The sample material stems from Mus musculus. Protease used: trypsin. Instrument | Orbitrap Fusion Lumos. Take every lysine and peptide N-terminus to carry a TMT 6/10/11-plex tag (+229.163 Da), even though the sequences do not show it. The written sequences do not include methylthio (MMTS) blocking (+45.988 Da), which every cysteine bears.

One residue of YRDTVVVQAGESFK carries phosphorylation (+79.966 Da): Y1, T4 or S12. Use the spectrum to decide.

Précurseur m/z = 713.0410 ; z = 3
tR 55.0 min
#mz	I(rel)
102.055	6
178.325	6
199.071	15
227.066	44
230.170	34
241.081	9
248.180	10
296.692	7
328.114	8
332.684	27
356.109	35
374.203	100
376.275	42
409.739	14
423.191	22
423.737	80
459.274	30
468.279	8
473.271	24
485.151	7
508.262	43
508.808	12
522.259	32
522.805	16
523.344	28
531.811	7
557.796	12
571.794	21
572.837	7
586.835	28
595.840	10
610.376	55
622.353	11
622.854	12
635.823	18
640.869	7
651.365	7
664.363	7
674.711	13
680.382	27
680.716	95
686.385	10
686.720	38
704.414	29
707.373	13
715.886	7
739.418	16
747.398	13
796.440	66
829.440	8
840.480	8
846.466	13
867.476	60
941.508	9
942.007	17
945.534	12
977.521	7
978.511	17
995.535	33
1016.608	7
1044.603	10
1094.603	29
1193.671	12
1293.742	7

ion(s): b3++ at 332.684 and b3 at 664.363 | fits: T4 | does not fit: Y1. y3 at 610.376, y5 at 796.440 and y6 at 867.476 will fit T4 but will not fit S12. The residue carrying it is T4: YRDT[+79.9663]VVVQAGESFK.

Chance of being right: 98%
Assigned peaks: 376.275 y1, 523.344 y2, 610.376 y3, 739.418 y4, 796.440 y5, 867.476 y6, 995.535 y7, 1094.603 y8, 1193.671 y9, 664.363 b3, 332.684 b3++, 423.191 b4++, 522.259 b6++, 571.794 b7++, 635.823 b8++, 977.521 y7-H2O, 978.511 y7-NH3, 747.398 b4-H3PO4, 374.203 b4-H3PO4++, 846.466 b5-H3PO4, 423.737 b5-H3PO4++, 945.534 b6-H3PO4, 473.271 b6-H3PO4++, 1044.603 b7-H3PO4, 522.805 b7-H3PO4++, 586.835 b8-H3PO4++, 622.353 b9-H3PO4++, 680.382 prec-H3PO4+++, 102.055 imm(E), 230.170 whole tag, 622.854 b9-H3PO4++ M+1